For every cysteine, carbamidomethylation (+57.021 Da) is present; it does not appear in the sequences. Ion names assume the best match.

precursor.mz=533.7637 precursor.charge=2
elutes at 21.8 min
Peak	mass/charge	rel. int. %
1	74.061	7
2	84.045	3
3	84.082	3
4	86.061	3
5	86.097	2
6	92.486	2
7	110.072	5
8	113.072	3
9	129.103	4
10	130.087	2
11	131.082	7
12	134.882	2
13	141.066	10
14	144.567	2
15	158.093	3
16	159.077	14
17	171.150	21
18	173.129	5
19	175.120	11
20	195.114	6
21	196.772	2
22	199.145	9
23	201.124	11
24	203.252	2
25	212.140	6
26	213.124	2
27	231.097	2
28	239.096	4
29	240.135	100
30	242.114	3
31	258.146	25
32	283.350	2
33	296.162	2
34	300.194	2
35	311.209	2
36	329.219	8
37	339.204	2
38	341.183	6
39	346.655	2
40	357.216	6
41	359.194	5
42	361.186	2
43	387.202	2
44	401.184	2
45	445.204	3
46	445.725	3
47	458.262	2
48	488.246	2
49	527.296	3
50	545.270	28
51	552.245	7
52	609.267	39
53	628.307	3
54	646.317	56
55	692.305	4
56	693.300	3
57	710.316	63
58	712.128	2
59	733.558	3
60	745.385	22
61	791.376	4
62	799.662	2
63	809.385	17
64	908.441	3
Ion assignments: 74.061 = immonium T; 84.045 = immonium E-H2O; 131.082 = a2+; 141.066 = b2-H2O+; 158.093 = y1-NH3+; 159.077 = b2+; 171.150 = int VV-CO; 173.129 = int TV-CO; 175.120 = y1+; 199.145 = int VV; 201.124 = int TV; 240.135 = b3-H2O+; 258.146 = b3+; 300.194 = int TVV; 329.219 = a4+; 339.204 = b4-H2O+; 346.655 = y6-H2O++; 357.216 = b4+; 359.194 = int VTGT; 387.202 = y3-CH4SO+; 445.725 = y8-H2O++; 458.262 = b5+; 488.246 = y4-CH4SO+; 545.270 = y5-CH4SO+; 552.245 = y4+; 609.267 = y5+; 646.317 = y6-CH4SO+; 692.305 = y6-H2O+; 710.316 = y6+; 745.385 = y7-CH4SO+; 791.376 = y7-H2O+; 809.385 = y7+
Candidates:
  GTVVTGTM[Oxidation]ER, probability 99%
PTMs: oxidation on M8 | Theoretical neutral mass: 1065.5125 Da | Mass error: +0.4 ppm | Backbone bonds with an ion: 6 of 9 | Protein's organism: Dicentrarchus labrax | Order not fixed by the main ion series: G1-T2, T7-E9

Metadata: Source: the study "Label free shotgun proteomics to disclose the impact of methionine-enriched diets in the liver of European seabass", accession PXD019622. The sample was obtained from Dicentrarchus labrax. Conditions of this sample: material: liver; time: 85 days of feeding. The peptides come from proteins digested with trypsin. MS/MS acquired on Q Exactive.